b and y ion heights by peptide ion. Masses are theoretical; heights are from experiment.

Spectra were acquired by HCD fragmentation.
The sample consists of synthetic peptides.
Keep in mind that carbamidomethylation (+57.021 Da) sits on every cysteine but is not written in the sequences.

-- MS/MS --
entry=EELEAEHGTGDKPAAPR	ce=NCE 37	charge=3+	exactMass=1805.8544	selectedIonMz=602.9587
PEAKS
175.1190(10) <y1>
256.1530(33) <y5^2>
259.0925(29) <b2>
272.1717(13) <y2>
320.2005(4) <y6^2>
343.2088(11) <y3>
372.1765(6) <b3>
414.2459(25) <y4>
485.2592(8) <y10^2>
511.2987(100) <y5>
553.7887(41) <y11^2>
618.3100(9) <y12^2>
639.3937(31) <y6>
653.8286(22) <y13^2>
718.3499(20) <y14^2>
754.4206(3) <y7>
774.8919(17) <y15^2>
811.4421(13) <y8>
912.4897(13) <y9>
969.5112(30) <y10>
1106.5702(5) <y11>

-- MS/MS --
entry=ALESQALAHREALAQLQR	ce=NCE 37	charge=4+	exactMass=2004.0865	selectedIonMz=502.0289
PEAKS
175.1190(19) <y1>
185.1284(41) <b2>
208.6344(1) <y3^2>
303.1775(9) <y2>
314.1711(5) <b3>
416.2616(15) <y3>
492.9513(1) <y13^3>
529.2617(1) <b5>
539.2936(1) <b10^2>
542.8147(16) <y9^2>
544.3202(14) <y4>
564.6482(3) <y15^3>
603.8149(6) <b11^2>
611.3442(42) <y10^2>
615.3573(26) <y5>
639.3335(4) <b12^2>
646.8627(100) <y11^2>
695.8755(2) <b13^2>
703.4048(69) <y12^2>
728.4413(10) <y6>
731.3940(2) <b14^2>
738.9233(100) <y13^2>
799.4785(7) <y7>
802.9526(24) <y14^2>
846.4686(30) <y15^2>
910.9899(6) <y16^2>
928.5211(11) <y8>

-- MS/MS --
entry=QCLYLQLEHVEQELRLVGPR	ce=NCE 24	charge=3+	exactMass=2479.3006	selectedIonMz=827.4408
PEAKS
289.0965(39) <b2>
402.1806(29) <b3>
405.7690(12) <y7^2>
534.3196(15) <y9^2>
565.2439(10) <b4>
598.8409(5) <y10^2>
648.3751(6) <y11^2>
678.3279(8) <b5>
716.9046(20) <y12^2>
781.4259(17) <y13^2>
837.9680(40) <y14^2>
901.9972(79) <y15^2>
958.5392(88) <y16^2>
1040.0709(100) <y17^2>
1096.6129(98) <y18^2>
1176.6283(14) <y19^2>
1185.5721(5) <b9>

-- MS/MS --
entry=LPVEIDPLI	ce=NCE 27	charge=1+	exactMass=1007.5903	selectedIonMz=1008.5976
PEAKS
211.1441(12) <b2>
245.1860(2) <y2>
310.2125(8) <b3>
342.2387(18) <y3>
439.2551(49) <b4>
457.2657(8) <y4>
552.3392(25) <b5>
570.3497(1) <y5>
667.3661(100) <b6>
699.3923(2) <y6>
764.4189(5) <b7>
877.5029(15) <b8>
895.5135(5) <y8>